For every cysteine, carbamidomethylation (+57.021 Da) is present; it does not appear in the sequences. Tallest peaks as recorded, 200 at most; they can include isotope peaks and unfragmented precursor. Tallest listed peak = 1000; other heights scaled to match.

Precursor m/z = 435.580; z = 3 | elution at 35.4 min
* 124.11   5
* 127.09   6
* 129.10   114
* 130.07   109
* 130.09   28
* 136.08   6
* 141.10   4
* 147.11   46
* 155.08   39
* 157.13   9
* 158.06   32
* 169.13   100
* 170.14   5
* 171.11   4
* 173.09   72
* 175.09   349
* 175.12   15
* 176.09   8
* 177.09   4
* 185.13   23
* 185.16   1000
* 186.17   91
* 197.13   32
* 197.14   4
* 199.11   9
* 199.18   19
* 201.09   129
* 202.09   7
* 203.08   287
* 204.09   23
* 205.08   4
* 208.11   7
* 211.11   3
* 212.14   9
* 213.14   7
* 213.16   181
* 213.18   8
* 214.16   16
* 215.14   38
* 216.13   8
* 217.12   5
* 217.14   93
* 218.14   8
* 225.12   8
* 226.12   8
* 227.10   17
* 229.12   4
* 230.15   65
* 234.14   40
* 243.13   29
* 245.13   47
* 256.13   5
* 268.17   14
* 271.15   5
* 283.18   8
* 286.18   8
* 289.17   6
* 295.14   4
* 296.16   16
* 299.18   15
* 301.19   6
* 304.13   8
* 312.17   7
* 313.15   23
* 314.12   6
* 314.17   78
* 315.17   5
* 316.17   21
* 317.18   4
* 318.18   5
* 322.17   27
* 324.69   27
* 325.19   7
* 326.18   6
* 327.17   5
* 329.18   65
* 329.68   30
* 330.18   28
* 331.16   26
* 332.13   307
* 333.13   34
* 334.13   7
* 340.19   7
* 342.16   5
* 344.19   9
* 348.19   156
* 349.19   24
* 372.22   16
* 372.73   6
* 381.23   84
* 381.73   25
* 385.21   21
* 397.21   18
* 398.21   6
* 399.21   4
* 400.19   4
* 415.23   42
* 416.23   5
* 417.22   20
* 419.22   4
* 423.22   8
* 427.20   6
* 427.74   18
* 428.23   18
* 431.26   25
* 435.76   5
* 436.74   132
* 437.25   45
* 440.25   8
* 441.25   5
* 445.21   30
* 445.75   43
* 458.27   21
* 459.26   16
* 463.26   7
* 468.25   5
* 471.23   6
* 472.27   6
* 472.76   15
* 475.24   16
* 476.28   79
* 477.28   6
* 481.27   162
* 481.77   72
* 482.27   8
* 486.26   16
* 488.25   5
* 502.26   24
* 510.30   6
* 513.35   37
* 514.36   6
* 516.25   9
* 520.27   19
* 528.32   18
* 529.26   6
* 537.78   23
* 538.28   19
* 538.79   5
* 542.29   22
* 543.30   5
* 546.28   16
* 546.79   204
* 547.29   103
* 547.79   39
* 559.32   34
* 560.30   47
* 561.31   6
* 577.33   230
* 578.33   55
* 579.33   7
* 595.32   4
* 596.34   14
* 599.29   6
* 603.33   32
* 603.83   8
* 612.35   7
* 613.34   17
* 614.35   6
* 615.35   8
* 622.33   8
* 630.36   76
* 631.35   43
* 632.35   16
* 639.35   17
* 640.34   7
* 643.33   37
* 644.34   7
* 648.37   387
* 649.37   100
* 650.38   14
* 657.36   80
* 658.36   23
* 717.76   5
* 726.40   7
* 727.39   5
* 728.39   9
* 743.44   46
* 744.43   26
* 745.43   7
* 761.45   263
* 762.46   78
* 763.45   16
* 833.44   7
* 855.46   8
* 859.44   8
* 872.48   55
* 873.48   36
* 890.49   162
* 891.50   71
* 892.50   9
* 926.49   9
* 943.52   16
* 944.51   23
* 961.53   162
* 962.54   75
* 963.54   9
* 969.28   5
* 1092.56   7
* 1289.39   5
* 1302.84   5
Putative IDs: {"VIMAELATKNSK": "firm"}
Modifications: none; Protein match: Nicotinamide/nicotinic acid mononucleotide adenylyltransferase 1 (NMNAT1, Q9HAN9); Residues: 67-78; Measured neutral mass: 1303.718 Da
Labelled peaks: 147.11 [y1 +K]; 234.14 [y2 +S]; 348.19 [y3 +N]; 476.28 [y4 +K]; 577.33 [y5 +T]; 289.17 [y5^2+]; 648.37 [y6 +A]; 324.69 [y6^2+]; 761.45 [y7 +L]; 381.23 [y7^2+]; 890.49 [y8 +E]; 445.75 [y8^2+]; 961.53 [y9 +A]; 481.27 [y9^2+]; 1092.56 [y10 +M]; 546.79 [y10^2+]; 603.33 [y11^2+ +I]; 213.16 [b2 +VI]; 129.10 [y1-H2O]; 130.09 [y1-NH3]; 216.13 [y2-H2O]; 217.12 [y2-NH3]; 330.18 [y3-H2O]; 331.16 [y3-NH3]; 458.27 [y4-H2O]; 459.26 [y4-NH3]; 559.32 [y5-H2O]; 560.30 [y5-NH3]; 630.36 [y6-H2O]; 631.35 [y6-NH3]; 743.44 [y7-H2O]; 744.43 [y7-NH3]; 372.22 [y7-H2O^2+]; 872.48 [y8-H2O]; 943.52 [y9-H2O]; 944.51 [y9-NH3]; 472.27 [y9-H2O^2+]; 537.78 [y10-H2O^2+]; 639.35 [b6-H2O]; 185.16 [a2]; 155.08 [int(AT-H2O)]; 157.13 [int(LA-CO)]; 173.09 [int(AT)]; 175.09 [int(MA-CO)]; 185.13 [int(LA)]; 201.09 [int(AE)]; 203.08 [int(MA)]; 212.14 [int(TK-H2O)]; 215.14 [int(EL-CO)]; 217.14 [int(IM-CO)]; 225.12 [int(EL-H2O)]; 230.15 [int(TK)]; 243.13 [int(EL)]; 245.13 [int(IM)]; 268.17 [int(LAT-H2O)]; 283.18 [int(ATK-H2O)]; 286.18 [int(LAT)]; 296.16 [int(AEL-H2O)]; 301.19 [int(ATK)]; 314.12 [int(MAE-H2O)]; 314.17 [int(AEL)]; 316.17 [int(IMA)]; 326.18 [int(TKN-H2O)]; 332.13 [int(MAE)]; 344.19 [int(TKN)]; 385.21 [int(AELA)]; 415.23 [int(ATKN)]; 445.21 [int(IMAE)]; 176.09 [int(MA-CO) iso1]; 186.17 [a2 iso1]; 202.09 [int(AE) iso1]; 204.09 [int(MA) iso1]; 214.16 [b2 iso1]; 218.14 [int(IM-CO) iso1]; 315.17 [int(AEL) iso1]; 325.19 [y6^2+ iso1]; 333.13 [int(MAE) iso1]; 349.19 [y3 iso1]; 372.73 [y7-H2O^2+ iso1]; 381.73 [y7^2+ iso1]; 416.23 [int(ATKN) iso1]; 477.28 [y4 iso1]; 481.77 [y9^2+ iso1]; 482.27 [y9^2+ iso2]; 538.28 [y10-H2O^2+ iso1]; 538.79 [y10-H2O^2+ iso2]; 547.29 [y10^2+ iso1]; 547.79 [y10^2+ iso2]; 561.31 [y5-NH3 iso1]; 578.33 [y5 iso1]; 579.33 [y5 iso2]; 603.83 [y11^2+ iso1]; 632.35 [y6-NH3 iso1]; 649.37 [y6 iso1]; 650.38 [y6 iso2]; 745.43 [y7-NH3 iso1]; 762.46 [y7 iso1]; 873.48 [y8-H2O iso1]; 891.50 [y8 iso1]; 892.50 [y8 iso2]; 962.54 [y9 iso1]; 963.54 [y9 iso2]

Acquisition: Taxonomy: Homo sapiens. The proteins had been digested by trypsin. Fragmentation type: HCD.